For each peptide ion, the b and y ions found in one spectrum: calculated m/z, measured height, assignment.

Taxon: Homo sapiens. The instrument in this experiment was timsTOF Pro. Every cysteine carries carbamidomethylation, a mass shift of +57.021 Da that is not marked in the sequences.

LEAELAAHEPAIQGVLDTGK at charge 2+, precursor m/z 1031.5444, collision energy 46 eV
243.1339 684 b2; 305.1819 592 y3; 314.1711 619 b3; 420.2089 947 y4; 443.2137 171 b4
533.2930 355 y5; 556.2977 408 b5; 627.3348 605 b6; 689.3828 842 y7; 698.3719 710 b7
817.4414 132 y8; 835.4308 1000 b8; 930.5255 395 y9; 964.4734 776 b9; 1098.6154 605 y11
1227.6580 553 y12; 1245.6473 316 b12; 1373.7059 303 b13; 1435.7540 132 y14

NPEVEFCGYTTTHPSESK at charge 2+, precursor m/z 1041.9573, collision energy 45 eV
234.1448 151 y2; 341.1456 395 b3; 440.2140 395 b4; 450.2195 378 y4; 547.2722 1000 y5
569.2566 285 b5; 684.3311 279 y6; 716.3250 262 b6; 785.3788 128 y7; 876.3557 116 b7
886.4265 140 y8; 933.3771 209 b8; 987.4742 576 y9; 1096.4404 64 b9; 1150.5375 302 y10
1207.5590 227 y11; 1367.5896 64 y12; 1399.5835 58 b12

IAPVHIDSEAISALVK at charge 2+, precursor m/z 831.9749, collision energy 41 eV
246.1812 137 y2; 282.1812 110 b3; 359.2653 283 y3; 381.2496 128 b4; 430.3024 306 y4
517.3344 251 y5; 518.3085 1000 b5; 630.4185 96 y6; 631.3926 283 b6; 701.4556 173 y7
746.4196 384 b7; 830.4982 59 y8; 833.4516 215 b8; 917.5302 301 y9; 962.4942 329 b9
1032.5571 228 y10; 1033.5312 50 b10; 1145.6412 201 y11; 1146.6154 237 b11; 1233.6473 155 b12
1282.7002 50 y12; 1304.6844 132 b13; 1381.7686 46 y13; 1417.7686 46 b14

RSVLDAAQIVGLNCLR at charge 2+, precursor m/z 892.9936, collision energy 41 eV
288.2030 547 y2; 448.2337 688 y3; 456.2929 688 b4; 571.3198 1000 b5; 642.3569 375 b6
732.3821 500 y6; 944.5346 203 y8; 954.5367 703 b9; 1053.6051 156 b10; 1072.5931 156 y9
1143.6302 750 y10; 1214.6674 750 y11; 1442.7784 438 y13